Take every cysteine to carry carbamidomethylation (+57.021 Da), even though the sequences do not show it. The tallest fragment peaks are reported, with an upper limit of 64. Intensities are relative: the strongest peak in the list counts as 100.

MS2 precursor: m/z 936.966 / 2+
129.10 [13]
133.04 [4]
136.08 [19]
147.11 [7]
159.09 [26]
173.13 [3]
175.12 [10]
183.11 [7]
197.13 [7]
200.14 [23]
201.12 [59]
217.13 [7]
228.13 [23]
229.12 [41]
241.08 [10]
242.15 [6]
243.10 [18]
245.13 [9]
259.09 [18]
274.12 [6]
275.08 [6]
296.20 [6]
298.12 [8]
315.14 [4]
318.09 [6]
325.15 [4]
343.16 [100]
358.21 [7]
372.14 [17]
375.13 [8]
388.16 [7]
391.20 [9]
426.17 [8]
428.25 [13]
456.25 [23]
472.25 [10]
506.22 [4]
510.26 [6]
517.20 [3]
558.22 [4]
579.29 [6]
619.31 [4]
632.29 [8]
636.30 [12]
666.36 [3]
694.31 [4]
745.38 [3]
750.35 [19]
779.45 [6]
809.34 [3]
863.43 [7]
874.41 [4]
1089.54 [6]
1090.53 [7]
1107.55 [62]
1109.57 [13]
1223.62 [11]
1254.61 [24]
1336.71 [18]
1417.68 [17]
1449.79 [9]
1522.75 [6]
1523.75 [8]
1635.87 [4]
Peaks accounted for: 147.11 is y(1)+, 636.30 is y(5)+, 750.35 is y(6)+, 1107.55 is y(9)+, 1254.61 is y(10)+, 1417.68 is y(11)+, 229.12 is b(2)+, 343.16 is b(3)+, 456.25 is b(4)+, 619.31 is b(5)+, 863.43 is b(7)+, 129.10 is y(1)-H2O+, 1089.54 is y(9)-H2O+, 1090.53 is y(9)-NH3+, 325.15 is b(3)-H2O+, 201.12 is a(2)+, 428.25 is a(4)+, 200.14 is internal-IN-CO, 217.13 is internal-FP-CO, 228.13 is internal-IN, 245.13 is internal-FP, 274.12 is internal-CI, 275.08 is internal-NC, 358.21 is internal-PFI, 388.16 is internal-INC, 391.20 is internal-NIY, 472.25 is internal-PFIN, 517.20 is internal-NCIE, 632.29 is internal-PFINC, 745.38 is internal-PFINCI, 133.04 is C(cam) immonium, 136.08 is Y immonium
Possible peptides:
- DINIYFPFINCIESK (prob. 0.99)
Mods: only the fixed ones | Molecular formula: C87H129N19O25S | Theoretical neutral mass: 1871.9128 Da | Bonds covered: 9 of 14 | Taxon: Dreissena polymorpha

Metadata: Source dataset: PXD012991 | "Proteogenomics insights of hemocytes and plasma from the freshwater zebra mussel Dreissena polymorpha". Sample: Dreissena polymorpha. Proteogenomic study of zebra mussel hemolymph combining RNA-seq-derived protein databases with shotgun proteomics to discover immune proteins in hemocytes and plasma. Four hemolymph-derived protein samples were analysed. Digestion: trypsin. Measured on Q Exactive.